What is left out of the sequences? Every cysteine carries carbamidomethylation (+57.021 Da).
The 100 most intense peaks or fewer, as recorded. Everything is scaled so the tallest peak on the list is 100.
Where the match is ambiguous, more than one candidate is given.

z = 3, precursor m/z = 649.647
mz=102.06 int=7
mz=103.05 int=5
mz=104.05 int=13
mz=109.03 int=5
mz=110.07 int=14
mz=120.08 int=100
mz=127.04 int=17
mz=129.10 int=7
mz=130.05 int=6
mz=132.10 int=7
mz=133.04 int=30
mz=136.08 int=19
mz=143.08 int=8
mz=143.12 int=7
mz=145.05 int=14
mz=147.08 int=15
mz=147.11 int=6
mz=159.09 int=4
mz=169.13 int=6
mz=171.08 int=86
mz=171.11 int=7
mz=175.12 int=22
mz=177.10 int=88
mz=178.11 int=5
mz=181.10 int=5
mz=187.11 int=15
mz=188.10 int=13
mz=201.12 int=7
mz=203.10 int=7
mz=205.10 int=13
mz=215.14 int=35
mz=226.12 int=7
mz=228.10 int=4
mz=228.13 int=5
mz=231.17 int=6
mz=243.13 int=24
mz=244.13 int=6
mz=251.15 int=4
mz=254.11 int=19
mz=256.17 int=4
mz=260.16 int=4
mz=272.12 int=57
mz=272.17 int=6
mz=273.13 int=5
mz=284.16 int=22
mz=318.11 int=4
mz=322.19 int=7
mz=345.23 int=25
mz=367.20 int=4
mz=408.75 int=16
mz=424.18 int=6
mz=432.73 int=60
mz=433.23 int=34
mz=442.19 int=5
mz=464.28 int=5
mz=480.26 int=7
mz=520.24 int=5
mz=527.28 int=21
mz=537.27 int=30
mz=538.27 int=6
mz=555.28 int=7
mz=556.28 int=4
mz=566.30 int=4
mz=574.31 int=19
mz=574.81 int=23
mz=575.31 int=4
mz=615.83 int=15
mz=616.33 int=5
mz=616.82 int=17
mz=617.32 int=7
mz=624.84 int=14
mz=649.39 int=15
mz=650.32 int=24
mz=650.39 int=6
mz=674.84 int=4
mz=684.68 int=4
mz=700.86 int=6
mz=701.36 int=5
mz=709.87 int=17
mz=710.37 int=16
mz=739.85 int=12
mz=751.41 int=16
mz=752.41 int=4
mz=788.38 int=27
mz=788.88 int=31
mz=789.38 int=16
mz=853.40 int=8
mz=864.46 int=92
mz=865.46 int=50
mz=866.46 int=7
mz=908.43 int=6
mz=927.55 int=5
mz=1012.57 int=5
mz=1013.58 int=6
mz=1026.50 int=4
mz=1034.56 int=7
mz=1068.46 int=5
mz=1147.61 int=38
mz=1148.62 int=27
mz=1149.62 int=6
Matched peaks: y1 +R (175.12), y2 +P (272.17), y6++ (408.75), y9++ +EAD (566.30), y10++ +T (616.82), y12++ +MD (739.85), y13++ +P (788.38), b2 +LE (243.13), a2 (215.14), immonium E (102.06), immonium M (104.05), immonium F (120.08), y10++ 13C (617.32), y13++ 13C (788.88), y13++ 13C2 (789.38)
Candidates:
* LEEPMDTEADLQFRPR [90%]
Modifications: none; Monoisotopic mass: 1945.9204 Da; Bond coverage: 8 of 15; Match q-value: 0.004; Source protein: 26S proteasome non-ATPase regulatory subunit 3 (PSMD3, O43242); Residues: 135-150; Species: Homo sapiens; Order taken from the database: L1-E2, M5-D6, E8-D10, L11-R14

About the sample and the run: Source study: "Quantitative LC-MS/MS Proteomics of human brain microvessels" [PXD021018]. The sample is from Homo sapiens. Sample details: material: brain microvessels; extract: tryptic peptides (FASP). The digest was prepared with trypsin. Peptides were fragmented with HCD and the spectra were recorded on Q Exactive HF.